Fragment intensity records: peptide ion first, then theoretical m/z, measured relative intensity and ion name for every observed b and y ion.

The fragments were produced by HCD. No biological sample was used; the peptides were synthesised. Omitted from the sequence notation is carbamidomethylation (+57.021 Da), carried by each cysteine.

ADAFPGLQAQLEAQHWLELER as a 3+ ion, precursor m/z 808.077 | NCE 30
ion at 175.1190, 7 y1
ion at 187.0713, 13 b2
ion at 258.1085, 44 b3
ion at 304.1616, 2 y2
ion at 405.1768, 4 b4
ion at 417.2456, 2 y3
ion at 491.7589, 4 y7^2+
ion at 546.2882, 6 y4
ion at 591.3067, 2 y9^2+
ion at 659.3723, 8 y5
ion at 712.3701, 2 y11^2+
ion at 776.3994, 4 y12^2+
ion at 811.9179, 12 y13^2+
ion at 845.4516, 14 y6
ion at 875.9472, 7 y14^2+
ion at 932.4892, 7 y15^2+
ion at 960.9999, 15 y16^2+
ion at 982.5105, 12 y7
ion at 1009.5264, 100 y17^2+
ion at 1110.5691, 6 y8
ion at 1181.6062, 8 y9
ion at 1310.6488, 7 y10
ion at 1423.7328, 6 y11
ion at 1551.7914, 4 y12
ion at 1622.8285, 4 y13

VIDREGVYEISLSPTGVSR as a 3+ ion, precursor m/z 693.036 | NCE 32
ion at 175.1190, 6 y1
ion at 213.1598, 10 b2
ion at 262.1510, 4 y2
ion at 308.6743, 19 y6^2+
ion at 352.1903, 5 y7^2+
ion at 385.2138, 1 b7^2+
ion at 418.2408, 9 y4
ion at 466.7455, 3 b8^2+
ion at 484.2878, 1 b4
ion at 519.2885, 11 y5
ion at 531.2667, 16 b9^2+
ion at 587.8088, 3 b10^2+
ion at 613.3304, 3 b5
ion at 616.3413, 100 y6
ion at 631.3248, 5 b11^2+
ion at 670.3519, 5 b6
ion at 703.3734, 93 y7
ion at 704.3776, 27 y13^2+
ion at 769.4203, 31 b7
ion at 816.4574, 38 y8
ion at 903.4894, 58 y9
ion at 932.4836, 28 b8
ion at 932.9736, 4 y17^2+
ion at 1016.5735, 9 y10
ion at 1061.5262, 71 b9
ion at 1145.6161, 3 y11
ion at 1174.6102, 11 b10
ion at 1261.6423, 9 b11
ion at 1461.7584, 2 b13

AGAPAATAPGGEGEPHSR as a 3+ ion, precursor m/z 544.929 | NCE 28
ion at 129.0659, 11 b2
ion at 175.1190, 5 y1
ion at 200.1030, 13 b3
ion at 248.6350, 15 y4^2+
ion at 262.1510, 2 y2
ion at 297.1557, 10 b4
ion at 341.6670, 4 y6^2+
ion at 368.1928, 7 b5
ion at 406.1883, 2 y7^2+
ion at 496.2627, 32 y4
ion at 511.7361, 100 y10^2+
ion at 540.2776, 6 b7
ion at 547.2547, 20 y11^2+
ion at 597.7785, 13 y12^2+
ion at 625.3052, 4 y5
ion at 633.2971, 22 y13^2+
ion at 668.8157, 17 y14^2+
ion at 682.3267, 11 y6
ion at 925.4122, 5 y9
ion at 1022.4650, 17 y10

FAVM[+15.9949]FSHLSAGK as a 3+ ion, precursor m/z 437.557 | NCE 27
ion at 147.1128, 36 y1
ion at 204.1343, 28 y2
ion at 219.1128, 62 b2
ion at 362.2034, 16 y4
ion at 423.7271, 20 y8^2+
ion at 475.2875, 19 y5
ion at 497.2448, 81 y9^2+
ion at 546.7789, 100 y10^2+
ion at 554.2682, 17 b10^2+
ion at 582.2975, 82 y11^2+
ion at 612.3464, 9 y6
ion at 699.3784, 25 y7
ion at 846.4468, 46 y8
ion at 993.4822, 18 y9

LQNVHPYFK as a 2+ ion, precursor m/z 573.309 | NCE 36
ion at 147.1128, 24 y1
ion at 242.1499, 36 b2
ion at 294.1812, 38 y2
ion at 356.1928, 14 b3
ion at 455.2613, 5 b4
ion at 457.2445, 17 y3
ion at 554.2973, 100 y4
ion at 592.3202, 7 b5
ion at 691.3562, 13 y5
ion at 790.4246, 7 y6
ion at 852.4363, 2 b7
ion at 904.4676, 24 y7

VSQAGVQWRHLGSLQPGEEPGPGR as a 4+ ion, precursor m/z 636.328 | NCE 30
ion at 165.1002, 1 y3^2+
ion at 175.1190, 3 y1
ion at 187.1077, 11 b2
ion at 193.6110, 2 y4^2+
ion at 232.1404, 2 y2
ion at 242.1373, 31 y5^2+
ion at 306.6586, 1 y6^2+
ion at 315.1663, 9 b3
ion at 329.1932, 7 y3
ion at 386.2146, 18 y4
ion at 443.2249, 1 b5
ion at 448.2170, 33 y9^2+
ion at 483.2674, 100 y5
ion at 542.2933, 2 b6
ion at 549.9620, 2 b15^3+
ion at 575.2993, 3 b10^2+
ion at 601.3201, 1 b17^3+
ion at 612.3044, 13 y12^2+
ion at 612.3100, 13 y6
ion at 631.8412, 6 b11^2+
ion at 640.8151, 2 y13^2+
ion at 660.3520, 2 b12^2+
ion at 670.3519, 1 b7
ion at 687.3484, 1 b19^3+
ion at 703.8680, 8 b13^2+
ion at 741.3526, 9 y7
ion at 743.3821, 2 y21^3+
ion at 760.4100, 12 b14^2+
ion at 786.0684, 1 y22^3+
ion at 798.3741, 9 y8
ion at 824.4393, 57 b15^2+
ion at 856.4312, 1 b8
ion at 895.4268, 25 y9
ion at 901.4764, 5 b17^2+
ion at 965.9977, 8 b18^2+
ion at 1012.5323, 1 b9
ion at 1030.5190, 5 b19^2+
ion at 1149.5912, 1 b10
ion at 1262.6753, 2 b11
ion at 1647.8713, 1 b15